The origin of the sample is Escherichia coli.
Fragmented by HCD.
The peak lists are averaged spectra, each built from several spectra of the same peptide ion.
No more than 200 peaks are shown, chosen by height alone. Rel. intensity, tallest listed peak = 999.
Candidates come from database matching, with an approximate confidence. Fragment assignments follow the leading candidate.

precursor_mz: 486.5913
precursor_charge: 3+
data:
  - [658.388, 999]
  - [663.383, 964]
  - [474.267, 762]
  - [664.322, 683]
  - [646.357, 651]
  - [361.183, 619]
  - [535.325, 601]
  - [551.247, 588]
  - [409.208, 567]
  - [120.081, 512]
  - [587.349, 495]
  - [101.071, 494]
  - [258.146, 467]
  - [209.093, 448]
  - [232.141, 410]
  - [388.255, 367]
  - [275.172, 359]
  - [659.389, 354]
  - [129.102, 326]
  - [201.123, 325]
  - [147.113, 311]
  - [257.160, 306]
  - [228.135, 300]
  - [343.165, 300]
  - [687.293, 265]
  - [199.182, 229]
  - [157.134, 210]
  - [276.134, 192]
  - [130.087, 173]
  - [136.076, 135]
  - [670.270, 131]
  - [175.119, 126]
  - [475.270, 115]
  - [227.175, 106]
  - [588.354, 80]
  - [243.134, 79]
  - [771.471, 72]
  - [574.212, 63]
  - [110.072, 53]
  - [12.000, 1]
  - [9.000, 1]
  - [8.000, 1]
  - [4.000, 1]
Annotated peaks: y1 175.119, y2 232.141, y3 361.183, y4 474.267, y5 587.349, y6 658.388, y7 771.471, b6 574.212, b7 687.293, b7-NH3 670.270, y4 M+1 475.270, y5 M+1 588.354, y6 M+1 659.389
Best candidate: GN(deam)TGENLLALLEGR (confidence 0.75); else GNTGEN(deam)LLALLEGR (confidence 0.25)
Protein: Small ribosomal subunit protein uS4 (rpsD, P0A7V8) | Residues: 84-97